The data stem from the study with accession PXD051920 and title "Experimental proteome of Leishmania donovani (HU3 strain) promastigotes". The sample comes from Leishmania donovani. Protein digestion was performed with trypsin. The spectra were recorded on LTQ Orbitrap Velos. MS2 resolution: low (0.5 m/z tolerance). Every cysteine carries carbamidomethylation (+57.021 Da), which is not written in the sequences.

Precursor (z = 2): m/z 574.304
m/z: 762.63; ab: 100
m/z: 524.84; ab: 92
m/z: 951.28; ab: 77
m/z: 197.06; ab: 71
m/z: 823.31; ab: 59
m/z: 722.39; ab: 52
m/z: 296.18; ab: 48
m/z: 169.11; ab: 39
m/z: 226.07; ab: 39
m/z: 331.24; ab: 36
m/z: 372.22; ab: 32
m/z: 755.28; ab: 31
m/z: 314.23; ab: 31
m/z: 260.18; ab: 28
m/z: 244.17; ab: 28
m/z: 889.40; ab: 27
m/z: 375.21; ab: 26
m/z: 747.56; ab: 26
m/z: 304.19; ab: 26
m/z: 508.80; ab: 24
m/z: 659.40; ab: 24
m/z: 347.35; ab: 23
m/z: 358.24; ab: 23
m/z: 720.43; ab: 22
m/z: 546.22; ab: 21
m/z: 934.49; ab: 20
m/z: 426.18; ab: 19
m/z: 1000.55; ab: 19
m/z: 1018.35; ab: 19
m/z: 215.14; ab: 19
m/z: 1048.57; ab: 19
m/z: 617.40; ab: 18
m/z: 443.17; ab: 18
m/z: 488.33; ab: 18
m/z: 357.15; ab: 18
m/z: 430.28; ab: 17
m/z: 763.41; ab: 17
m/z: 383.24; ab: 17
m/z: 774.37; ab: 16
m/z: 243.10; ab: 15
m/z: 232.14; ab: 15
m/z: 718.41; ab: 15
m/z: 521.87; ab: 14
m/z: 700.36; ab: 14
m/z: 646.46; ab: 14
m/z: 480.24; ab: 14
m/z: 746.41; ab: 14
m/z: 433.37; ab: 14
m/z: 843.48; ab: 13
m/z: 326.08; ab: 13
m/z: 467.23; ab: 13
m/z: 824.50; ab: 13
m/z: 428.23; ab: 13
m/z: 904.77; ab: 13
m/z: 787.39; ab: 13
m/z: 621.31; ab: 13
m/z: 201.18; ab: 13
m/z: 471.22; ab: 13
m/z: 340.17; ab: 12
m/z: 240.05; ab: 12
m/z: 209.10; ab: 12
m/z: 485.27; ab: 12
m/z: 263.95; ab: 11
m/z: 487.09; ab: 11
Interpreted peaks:
y9++ 524.84
y8+ 951.28
b2+ 197.06
y7+ 823.31
y6+ 722.39
a2+ 169.11
y2-H2O+ 226.07
y3+ 331.24
y2+ 244.17
b4+ 426.18
y9+ 1048.57
y4+ 430.28
b6+ 718.41
b6-H2O+ 700.36
y7+ 13C 824.50
Assignment: VPQTYEVSPK
Chance of being right: 99%
Next best: none found
Calculated mass: 1146.5921 Da | Matched intensity: 37% | Cleavages seen: 7 of 9 | Precursor neutral mass: 1146.593 Da